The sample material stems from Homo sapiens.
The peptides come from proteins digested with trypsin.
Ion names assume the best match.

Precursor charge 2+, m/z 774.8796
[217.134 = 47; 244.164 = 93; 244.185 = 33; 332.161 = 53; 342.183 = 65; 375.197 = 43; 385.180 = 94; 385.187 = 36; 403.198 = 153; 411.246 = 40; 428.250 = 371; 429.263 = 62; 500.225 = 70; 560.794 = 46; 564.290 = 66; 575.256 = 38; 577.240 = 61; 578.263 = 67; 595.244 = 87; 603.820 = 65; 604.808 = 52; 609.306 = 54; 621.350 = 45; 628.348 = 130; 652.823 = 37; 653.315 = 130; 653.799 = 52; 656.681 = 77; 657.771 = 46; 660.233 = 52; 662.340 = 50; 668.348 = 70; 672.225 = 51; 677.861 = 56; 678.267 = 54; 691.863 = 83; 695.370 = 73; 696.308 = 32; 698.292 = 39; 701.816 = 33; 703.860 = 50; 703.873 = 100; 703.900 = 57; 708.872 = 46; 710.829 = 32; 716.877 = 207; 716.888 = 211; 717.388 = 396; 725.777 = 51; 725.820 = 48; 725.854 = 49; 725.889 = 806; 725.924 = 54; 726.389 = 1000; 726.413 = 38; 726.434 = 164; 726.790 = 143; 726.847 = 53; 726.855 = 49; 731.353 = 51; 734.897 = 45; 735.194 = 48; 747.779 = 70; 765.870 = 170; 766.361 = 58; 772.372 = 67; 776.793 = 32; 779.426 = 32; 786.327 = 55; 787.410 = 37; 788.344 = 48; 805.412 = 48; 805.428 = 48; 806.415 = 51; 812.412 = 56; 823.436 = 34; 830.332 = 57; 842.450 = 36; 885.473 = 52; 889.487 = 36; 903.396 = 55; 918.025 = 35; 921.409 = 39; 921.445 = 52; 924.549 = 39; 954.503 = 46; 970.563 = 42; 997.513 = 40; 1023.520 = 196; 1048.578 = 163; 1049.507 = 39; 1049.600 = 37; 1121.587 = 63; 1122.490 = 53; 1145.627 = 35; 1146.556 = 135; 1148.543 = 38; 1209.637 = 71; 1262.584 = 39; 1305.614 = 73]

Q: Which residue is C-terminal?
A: Lysine, written K.

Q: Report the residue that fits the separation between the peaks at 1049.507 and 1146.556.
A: Spacing 97.049 -> proline (P), residue mass 97.053.

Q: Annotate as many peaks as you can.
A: {"y2 +PK": 244.16, "y4 +PS": 428.25, "y5 +S[Phospho]": 595.24, "y6 +T": 696.31, "y8 +PQ": 921.41, "y9 +K": 1049.51, "y10 +P": 1146.56, "y11²⁺ +A": 609.31, "y12²⁺ +S": 652.82, "b3 +PFS": 332.16, "b4 +A": 403.20, "b6 +PK": 628.35, "b9 +PQT": 954.50, "b13²⁺": 701.82, "y5-H2O": 577.24, "y7-H3PO4": 726.39, "y8-H3PO4": 823.44, "y8-H2O": 903.40, "y10-H3PO4": 1048.58, "y12-H3PO4²⁺": 603.82, "b4-H2O": 385.19, "b10-H3PO4": 1023.52, "b11-H3PO4²⁺": 560.79, "a2": 217.13, "p-H3PO4²⁺": 725.89, "p-H2O²⁺": 765.87, "p-NH3²⁺": 766.36}

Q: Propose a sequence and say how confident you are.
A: PFSAPKPQTS[Phospho]PSPK (99%)

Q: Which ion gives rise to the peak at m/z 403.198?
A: The ion at m/z 403.198 is b4, corresponding to the first 4 residues (PFSA), charge 1+.

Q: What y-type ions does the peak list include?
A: y2, y4, y5, y6, y8, y9, y10, y11 and y12.

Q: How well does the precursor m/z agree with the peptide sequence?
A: The deviation from the calculated m/z of 774.8765 is +4.0 ppm.